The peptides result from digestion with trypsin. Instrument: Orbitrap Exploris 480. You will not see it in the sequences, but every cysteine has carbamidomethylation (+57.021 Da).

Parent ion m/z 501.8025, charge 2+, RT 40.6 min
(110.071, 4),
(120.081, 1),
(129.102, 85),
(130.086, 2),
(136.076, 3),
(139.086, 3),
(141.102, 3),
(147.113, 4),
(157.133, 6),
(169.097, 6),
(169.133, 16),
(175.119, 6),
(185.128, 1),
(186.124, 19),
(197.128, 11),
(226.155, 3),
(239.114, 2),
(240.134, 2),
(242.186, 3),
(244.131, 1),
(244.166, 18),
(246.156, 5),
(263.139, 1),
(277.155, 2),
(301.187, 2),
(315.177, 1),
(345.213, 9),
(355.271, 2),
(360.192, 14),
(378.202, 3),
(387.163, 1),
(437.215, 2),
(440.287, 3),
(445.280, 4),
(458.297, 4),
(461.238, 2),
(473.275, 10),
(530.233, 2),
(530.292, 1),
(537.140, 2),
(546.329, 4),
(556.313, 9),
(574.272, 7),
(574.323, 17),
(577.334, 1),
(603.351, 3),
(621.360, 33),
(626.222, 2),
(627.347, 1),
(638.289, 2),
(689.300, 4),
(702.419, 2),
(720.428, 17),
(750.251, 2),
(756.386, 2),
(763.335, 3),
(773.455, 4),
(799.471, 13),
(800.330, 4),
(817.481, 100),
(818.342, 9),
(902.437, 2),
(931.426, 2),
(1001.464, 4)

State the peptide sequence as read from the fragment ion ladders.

Neutral mass 1001.590 Da (precursor m/z 501.8025, 2+).

Starting from water plus a proton (19.018), the y series reads from the C-terminus:
y1 147.113: +128.095 = K
y2 244.166: +97.053 = P
y3 345.213: +101.047 = T
y4 458.297: +113.084 = L/I
y5 621.360: +163.063 = Y
y6 720.428: +99.068 = V
y7 817.481: +97.053 = P
Remaining mass between the last y ion and MH+: 185.12 = possibly G + K

These steps get as far as [gap 185.12]PVYLTPK, leaving the gaps open. Each L may be isoleucine.

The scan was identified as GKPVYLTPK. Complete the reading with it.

GK weighs 185.116, for the gap of 185.12.
Peptide mass: 1001.591 Da (calculated).

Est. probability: 0.99
Identified fragments: y1-H2O = 129.102 | y1-NH3 = 130.086 | immonium Y = 136.076 | y1 = 147.113 | b2-NH3 = 169.097 | internal PV-CO = 169.133 | b2 = 186.124 | internal PV = 197.128 | y2-H2O = 226.155 | y2 = 244.166 | internal VY = 263.139 | internal YL = 277.155 | y3 = 345.213 | internal PVY = 360.192 | internal YLT = 378.202 | y4-H2O = 440.287 | y4 = 458.297 | internal PVYL = 473.275 | internal PVYLT = 574.323 | y5-H2O = 603.351 | y5 = 621.360 | y6-H2O = 702.419 | y6 = 720.428 | y7-H2O = 799.471 | y7 = 817.481